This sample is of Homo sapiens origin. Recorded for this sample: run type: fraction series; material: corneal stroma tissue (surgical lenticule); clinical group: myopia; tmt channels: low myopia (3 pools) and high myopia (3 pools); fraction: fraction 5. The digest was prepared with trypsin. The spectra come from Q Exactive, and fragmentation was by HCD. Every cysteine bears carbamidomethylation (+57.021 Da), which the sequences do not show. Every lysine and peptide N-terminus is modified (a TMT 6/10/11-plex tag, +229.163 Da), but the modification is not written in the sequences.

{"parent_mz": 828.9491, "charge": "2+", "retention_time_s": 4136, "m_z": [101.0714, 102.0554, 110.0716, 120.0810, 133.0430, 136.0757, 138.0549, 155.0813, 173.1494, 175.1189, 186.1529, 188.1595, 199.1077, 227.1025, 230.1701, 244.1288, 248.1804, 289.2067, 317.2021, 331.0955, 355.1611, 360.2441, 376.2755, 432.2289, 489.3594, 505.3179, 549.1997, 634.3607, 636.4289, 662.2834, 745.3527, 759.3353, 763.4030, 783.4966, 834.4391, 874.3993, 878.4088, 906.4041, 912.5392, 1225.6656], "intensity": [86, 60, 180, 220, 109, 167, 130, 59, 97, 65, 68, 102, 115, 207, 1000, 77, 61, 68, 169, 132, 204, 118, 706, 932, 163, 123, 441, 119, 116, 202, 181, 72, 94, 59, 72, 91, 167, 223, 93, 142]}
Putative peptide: SDPTDEFFLK (prob. 0.99)
Modified residues: only the fixed ones
Calculated mass: 1655.8812 Da
Precursor mass error: +1.5 ppm
Share of listed intensity explained: 53%
Bonds covered: 7 of 9
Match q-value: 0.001
Protein match: Collagen alpha-3(VI) chain (COL6A3, P12111)
Taxon: Homo sapiens
Neutral mass: 1655.884 Da
Specificity: one end was not made by the enzyme
What each peak is: 102.06 = imm E, 120.08 = imm F, 230.17 = tag ion, 289.21 = a1, 317.20 = b1, 376.28 = y1, 432.23 = b2, 489.36 = y2, 636.43 = y3, 745.35 = b5, 783.50 = y4, 874.40 = b6, 912.54 = y5, 1225.67 = y8